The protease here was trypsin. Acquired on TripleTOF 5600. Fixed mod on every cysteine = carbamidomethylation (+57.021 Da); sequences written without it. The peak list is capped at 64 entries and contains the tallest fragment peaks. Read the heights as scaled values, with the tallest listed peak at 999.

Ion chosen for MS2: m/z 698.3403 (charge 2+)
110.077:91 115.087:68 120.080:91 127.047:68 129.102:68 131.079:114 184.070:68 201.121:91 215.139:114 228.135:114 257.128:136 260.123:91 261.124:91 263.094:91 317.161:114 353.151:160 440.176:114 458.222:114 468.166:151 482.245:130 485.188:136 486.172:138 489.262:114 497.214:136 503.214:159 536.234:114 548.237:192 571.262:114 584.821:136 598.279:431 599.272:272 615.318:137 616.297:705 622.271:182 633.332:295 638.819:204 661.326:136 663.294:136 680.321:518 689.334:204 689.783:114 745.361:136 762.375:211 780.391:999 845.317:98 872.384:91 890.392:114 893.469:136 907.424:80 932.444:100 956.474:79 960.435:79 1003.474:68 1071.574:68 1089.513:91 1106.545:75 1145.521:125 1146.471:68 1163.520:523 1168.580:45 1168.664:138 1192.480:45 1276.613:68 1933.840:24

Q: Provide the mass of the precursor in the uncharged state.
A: Take the m/z, subtract 1.00728, multiply what remains by 2, and you get 1394.666 Da.

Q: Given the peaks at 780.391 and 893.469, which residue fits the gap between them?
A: The gap amounts to 113.078; the matching residue is leucine or isoleucine (L/I) at residue mass 113.084.

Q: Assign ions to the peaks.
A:
m/z 489.262: y(5)
m/z 633.332: y(7)
m/z 780.391: y(8)
m/z 893.469: y(9)
m/z 260.123: b(3)
m/z 503.214: b(5)
m/z 616.297: b(6)
m/z 907.424: b(9)
m/z 1163.520: b(12)
m/z 1276.613: b(13)
m/z 215.139: y(2)-H2O
m/z 615.318: y(7)-H2O
m/z 762.375: y(8)-H2O
m/z 598.279: b(6)-H2O
m/z 599.272: b(6)-NH3
m/z 745.361: b(7)-H2O
m/z 890.392: b(9)-NH3
m/z 960.435: b(10)-H2O
m/z 1145.521: b(12)-H2O
m/z 131.079: a(2)
m/z 689.334: precursor-H2O²⁺
m/z 228.135: internal-NI
m/z 458.222: internal-TENI
m/z 120.080: immonium F

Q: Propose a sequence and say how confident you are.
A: SATENIFGSAQGLT
Match confidence: confident, 99%